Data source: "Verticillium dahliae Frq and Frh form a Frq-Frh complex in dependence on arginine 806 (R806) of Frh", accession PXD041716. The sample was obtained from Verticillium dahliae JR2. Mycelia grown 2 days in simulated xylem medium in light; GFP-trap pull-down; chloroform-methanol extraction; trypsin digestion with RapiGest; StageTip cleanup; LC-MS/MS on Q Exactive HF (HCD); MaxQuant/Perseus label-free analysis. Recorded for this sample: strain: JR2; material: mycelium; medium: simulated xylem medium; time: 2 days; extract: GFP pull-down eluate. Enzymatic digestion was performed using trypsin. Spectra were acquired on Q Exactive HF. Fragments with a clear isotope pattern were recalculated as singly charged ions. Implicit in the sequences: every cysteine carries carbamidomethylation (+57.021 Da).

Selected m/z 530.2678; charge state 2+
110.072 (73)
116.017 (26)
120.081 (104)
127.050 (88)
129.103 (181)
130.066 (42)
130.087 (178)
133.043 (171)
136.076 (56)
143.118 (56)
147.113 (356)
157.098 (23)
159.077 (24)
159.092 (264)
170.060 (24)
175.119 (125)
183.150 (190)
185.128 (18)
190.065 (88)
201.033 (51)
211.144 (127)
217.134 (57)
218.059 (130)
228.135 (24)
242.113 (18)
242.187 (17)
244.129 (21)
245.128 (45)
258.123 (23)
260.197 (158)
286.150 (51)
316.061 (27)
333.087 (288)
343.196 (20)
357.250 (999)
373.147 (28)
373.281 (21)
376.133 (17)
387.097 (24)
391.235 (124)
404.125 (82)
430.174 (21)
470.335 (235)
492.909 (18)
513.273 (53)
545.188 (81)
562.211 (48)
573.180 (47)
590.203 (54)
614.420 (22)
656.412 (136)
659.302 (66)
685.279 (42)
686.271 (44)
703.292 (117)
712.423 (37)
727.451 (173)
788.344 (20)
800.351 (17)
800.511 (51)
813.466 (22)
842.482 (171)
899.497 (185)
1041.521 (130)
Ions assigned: 147.113 is y1 +K, 260.197 is y2 +I, 357.250 is y3 +P, 470.335 is y4 +L, 656.412 is y5 +W, 727.451 is y6 +A, 842.482 is y7 +D, 899.497 is y8 +G, 218.059 is b2 +CG, 333.087 is b3 +D, 404.125 is b4 +A, 590.203 is b5 +W, 703.292 is b6 +L, 129.103 is y1-H2O, 130.087 is y1-NH3, 242.187 is y2-H2O, 685.279 is b6-H2O, 133.043 is a1, 190.065 is a2, 562.211 is a5, 183.150 is int(LP-CO), 211.144 is int(LP), 258.123 is int(AW), 430.174 is int(GDAW), 159.092 is imm. W
Call: CGDAWLPIK (very strong)
Monoisotopic mass: 1058.5219 Da
Intensity explained: 71%
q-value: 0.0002
Measured neutral mass: 1058.521 Da
Order not shown by the fragments: none